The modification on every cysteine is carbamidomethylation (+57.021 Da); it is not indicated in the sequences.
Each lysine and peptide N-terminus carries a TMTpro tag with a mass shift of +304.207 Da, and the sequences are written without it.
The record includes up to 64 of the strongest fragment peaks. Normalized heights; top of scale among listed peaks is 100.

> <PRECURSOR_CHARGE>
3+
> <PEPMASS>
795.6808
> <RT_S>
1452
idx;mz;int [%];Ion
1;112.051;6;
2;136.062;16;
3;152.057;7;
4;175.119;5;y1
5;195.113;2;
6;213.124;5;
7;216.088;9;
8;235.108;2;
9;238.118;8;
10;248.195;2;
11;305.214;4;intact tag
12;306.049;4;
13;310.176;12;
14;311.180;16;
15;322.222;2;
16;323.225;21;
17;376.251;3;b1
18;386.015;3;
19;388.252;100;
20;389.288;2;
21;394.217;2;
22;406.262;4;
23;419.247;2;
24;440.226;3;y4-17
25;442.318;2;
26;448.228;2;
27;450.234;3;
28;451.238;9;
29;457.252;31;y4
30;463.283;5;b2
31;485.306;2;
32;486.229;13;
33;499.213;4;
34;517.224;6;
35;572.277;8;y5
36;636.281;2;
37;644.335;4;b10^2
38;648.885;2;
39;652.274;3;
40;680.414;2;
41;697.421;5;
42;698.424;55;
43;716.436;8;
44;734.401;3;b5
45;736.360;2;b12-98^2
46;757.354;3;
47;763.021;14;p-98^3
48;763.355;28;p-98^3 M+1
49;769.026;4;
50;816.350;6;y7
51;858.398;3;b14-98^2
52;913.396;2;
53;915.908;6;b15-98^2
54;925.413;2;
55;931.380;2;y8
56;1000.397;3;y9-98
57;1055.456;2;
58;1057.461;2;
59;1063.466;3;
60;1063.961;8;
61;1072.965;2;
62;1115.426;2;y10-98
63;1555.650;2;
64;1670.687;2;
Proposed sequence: ASPSSPGRQDS[Phospho]DEDDGPQR (confidence 0.99)
PTMs: phosphorylation on S11
Explained intensity: 26%
Protein match: Tight junction protein ZO-3 (TJP3, O95049)
Taxon: Homo sapiens
Measured neutral mass: 2384.021 Da
Residues the ladder does not order: P3-S5, P6-D10, E13-D14, G16-Q18

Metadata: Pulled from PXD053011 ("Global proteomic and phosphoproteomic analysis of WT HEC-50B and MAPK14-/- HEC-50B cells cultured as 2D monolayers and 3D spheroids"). Material from Homo sapiens was analysed. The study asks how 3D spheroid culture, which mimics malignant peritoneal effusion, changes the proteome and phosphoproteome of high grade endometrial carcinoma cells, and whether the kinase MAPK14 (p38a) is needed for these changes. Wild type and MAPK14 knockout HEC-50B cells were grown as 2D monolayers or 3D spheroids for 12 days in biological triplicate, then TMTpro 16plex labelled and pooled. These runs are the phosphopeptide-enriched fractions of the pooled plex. Sample details: strain: HEC-50B; material: cells; time: 12 days culture; extract: phosphopeptides (Fe-NTA enrichment); mixed conditions: wild type and MAPK14 knockout, 2D monolayer and 3D spheroid; fraction: 3. Protein digestion was performed with trypsin. Instrument: Orbitrap Exploris 480, HCD.